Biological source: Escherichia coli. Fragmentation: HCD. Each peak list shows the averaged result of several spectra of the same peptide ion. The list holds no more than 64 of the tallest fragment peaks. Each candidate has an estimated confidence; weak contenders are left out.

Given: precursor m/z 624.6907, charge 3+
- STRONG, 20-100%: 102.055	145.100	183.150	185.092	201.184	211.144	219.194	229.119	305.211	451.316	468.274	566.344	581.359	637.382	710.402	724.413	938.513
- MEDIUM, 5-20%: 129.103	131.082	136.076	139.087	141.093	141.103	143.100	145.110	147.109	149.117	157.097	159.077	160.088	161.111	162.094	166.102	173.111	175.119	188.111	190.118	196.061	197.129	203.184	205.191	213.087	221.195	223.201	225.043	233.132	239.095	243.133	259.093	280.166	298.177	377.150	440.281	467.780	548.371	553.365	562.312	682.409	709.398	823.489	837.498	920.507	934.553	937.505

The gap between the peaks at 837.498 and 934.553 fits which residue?
Delta = 97.055; match: proline (P) (residue mass 97.053).

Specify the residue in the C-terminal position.
K = lysine.

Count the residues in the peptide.
Residue count: 11.

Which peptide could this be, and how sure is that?
[+304.2054]-YLEIDPLSADK[+304.2054], 99%

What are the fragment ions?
{"451.316": "y1", "566.344": "y2", "637.382": "y3", "724.413": "y4", "837.498": "y5", "934.553": "y6", "467.780": "y6²⁺", "468.274": "b1", "581.359": "b2", "710.402": "b3", "823.489": "b4", "938.513": "b5", "920.507": "b5-H2O", "440.281": "a1", "553.365": "a2", "682.409": "a3", "131.082": "int. SA-CO", "159.077": "int. SA", "183.150": "int. PL-CO", "185.092": "int. DP-CO", "211.144": "int. PL", "213.087": "int. DP", "229.119": "int. ID", "243.133": "int. LE", "280.166": "int. PLS-H2O", "298.177": "int. PLS", "102.055": "immonium E", "136.076": "immonium Y", "305.211": "whole tag"}

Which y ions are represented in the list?
y1, y2, y3, y4, y5 and y6.